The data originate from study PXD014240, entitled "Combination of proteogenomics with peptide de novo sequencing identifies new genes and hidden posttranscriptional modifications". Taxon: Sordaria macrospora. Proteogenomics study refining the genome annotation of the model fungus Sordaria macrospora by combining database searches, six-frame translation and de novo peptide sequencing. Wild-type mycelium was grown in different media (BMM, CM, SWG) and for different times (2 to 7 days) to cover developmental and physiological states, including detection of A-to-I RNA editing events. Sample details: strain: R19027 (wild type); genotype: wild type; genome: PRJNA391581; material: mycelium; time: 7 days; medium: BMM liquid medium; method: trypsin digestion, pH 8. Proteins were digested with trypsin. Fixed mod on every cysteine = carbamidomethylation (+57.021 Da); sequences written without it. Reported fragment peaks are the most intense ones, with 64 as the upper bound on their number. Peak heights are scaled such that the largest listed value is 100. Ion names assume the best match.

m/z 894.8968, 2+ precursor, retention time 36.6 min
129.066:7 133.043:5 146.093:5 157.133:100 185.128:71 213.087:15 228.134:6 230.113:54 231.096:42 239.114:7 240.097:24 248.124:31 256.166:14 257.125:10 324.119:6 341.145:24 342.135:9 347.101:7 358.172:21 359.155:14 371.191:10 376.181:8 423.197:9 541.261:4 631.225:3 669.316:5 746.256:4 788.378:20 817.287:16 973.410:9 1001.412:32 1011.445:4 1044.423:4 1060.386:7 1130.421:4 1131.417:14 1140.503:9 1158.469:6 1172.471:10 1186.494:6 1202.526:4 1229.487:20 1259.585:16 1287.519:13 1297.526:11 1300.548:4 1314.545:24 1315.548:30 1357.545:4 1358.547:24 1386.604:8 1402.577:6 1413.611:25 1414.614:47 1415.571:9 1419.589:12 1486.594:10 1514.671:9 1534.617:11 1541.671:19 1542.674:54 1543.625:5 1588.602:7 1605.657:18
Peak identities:
248.124	y2
376.181	y3
788.378	y7
185.128	b2
256.166	b3
371.191	b4
1001.412	b9
1314.545	b12
1413.611	b13
1541.671	b14
230.113	y2-H2O
231.096	y2-NH3
358.172	y3-H2O
359.155	y3-NH3
157.133	a2
228.134	int VQ
257.125	int QQ
347.101	int ADC
541.261	int PSEVQ
669.316	int PSEVQQ
133.043	imm(C(cam))
1315.548	b12 M+1
ID: AIADCGFEHPSEVQQT (prob. 90%)
Mods: only the fixed ones; Molecular formula: C75H113N21O28S; Calculated mass: 1787.7785 Da; Precursor mass error: +0.3 ppm; Explained intensity: 53%; Backbone bonds with an ion: 7 of 15; Protein match: ATP-dependent RNA helicase SUB2 (SMACR_05233, A0A8S8ZT97); Species: Sordaria macrospora; Termini: one end was not made by the enzyme; Stretches of unproven order: A1-I2, C5-H9, P10-E12, Q15-T16